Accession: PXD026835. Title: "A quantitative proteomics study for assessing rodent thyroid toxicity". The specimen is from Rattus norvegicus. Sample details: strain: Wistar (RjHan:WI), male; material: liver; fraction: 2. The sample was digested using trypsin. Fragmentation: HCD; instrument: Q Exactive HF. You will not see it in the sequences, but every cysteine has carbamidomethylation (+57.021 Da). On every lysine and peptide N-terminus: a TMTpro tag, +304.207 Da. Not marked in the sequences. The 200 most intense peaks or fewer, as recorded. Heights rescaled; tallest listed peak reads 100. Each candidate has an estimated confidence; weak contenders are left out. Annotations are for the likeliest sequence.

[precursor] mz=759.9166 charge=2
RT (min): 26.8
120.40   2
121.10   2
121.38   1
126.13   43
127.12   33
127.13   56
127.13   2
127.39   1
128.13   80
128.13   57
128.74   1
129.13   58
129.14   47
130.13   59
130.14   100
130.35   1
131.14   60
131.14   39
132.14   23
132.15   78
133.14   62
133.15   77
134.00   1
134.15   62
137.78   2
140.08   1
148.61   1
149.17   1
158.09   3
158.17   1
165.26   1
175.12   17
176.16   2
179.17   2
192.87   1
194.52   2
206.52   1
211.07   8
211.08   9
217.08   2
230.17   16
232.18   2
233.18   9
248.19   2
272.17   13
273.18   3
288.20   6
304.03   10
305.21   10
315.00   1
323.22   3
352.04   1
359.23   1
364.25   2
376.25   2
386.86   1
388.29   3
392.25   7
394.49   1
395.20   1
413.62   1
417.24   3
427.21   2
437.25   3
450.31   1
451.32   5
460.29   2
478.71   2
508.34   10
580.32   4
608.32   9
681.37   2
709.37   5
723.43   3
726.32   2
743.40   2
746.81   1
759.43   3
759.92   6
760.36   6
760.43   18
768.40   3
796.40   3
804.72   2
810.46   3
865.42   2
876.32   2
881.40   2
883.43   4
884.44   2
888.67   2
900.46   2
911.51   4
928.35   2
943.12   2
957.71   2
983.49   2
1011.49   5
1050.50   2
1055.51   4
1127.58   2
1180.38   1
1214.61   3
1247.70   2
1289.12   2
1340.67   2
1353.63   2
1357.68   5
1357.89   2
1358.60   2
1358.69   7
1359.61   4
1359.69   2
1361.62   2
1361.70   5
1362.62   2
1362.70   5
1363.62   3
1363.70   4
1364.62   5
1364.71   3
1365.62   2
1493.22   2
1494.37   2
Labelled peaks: 451.32 (y1 +K), 508.34 (y2 +G), 723.43 (y4 +SQ), 810.46 (y5 +S), 911.51 (y6 +T), 1127.58 (y8 +SE), 392.25 (b1 +S), 608.32 (b3 +SE), 709.37 (b4 +T), 796.40 (b5 +S), 883.43 (b6 +S), 1011.49 (b7 +Q), 865.42 (b6-H2O), 1050.50 (b8-H2O), 364.25 (a1), 580.32 (a3), 681.37 (a4), 768.40 (a5), 983.49 (a7), 759.92 (p++), 305.21 (cleaved tag), 126.13 (reporter ion), 127.12 (reporter ion), 127.13 (reporter ion), 127.13 (reporter ion), 128.13 (reporter ion), 128.13 (reporter ion), 129.13 (reporter ion), 129.14 (reporter ion), 130.13 (reporter ion), 130.14 (reporter ion), 131.14 (reporter ion), 131.14 (reporter ion), 132.14 (reporter ion), 132.15 (reporter ion), 133.14 (reporter ion), 133.15 (reporter ion), 134.15 (reporter ion), 884.44 (b6 13C)
Peptide: SSETSSQGK
Confidence: firm, 99%
Lower-ranked matches: none
Elemental formula: C50[13C]14H109N13[15N]4O24 | Mass error: +0.3 ppm | Bonds covered: 7 of 8 | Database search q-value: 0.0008 | Precursor neutral mass: 1517.819 Da | Stretches of unproven order: S2-E3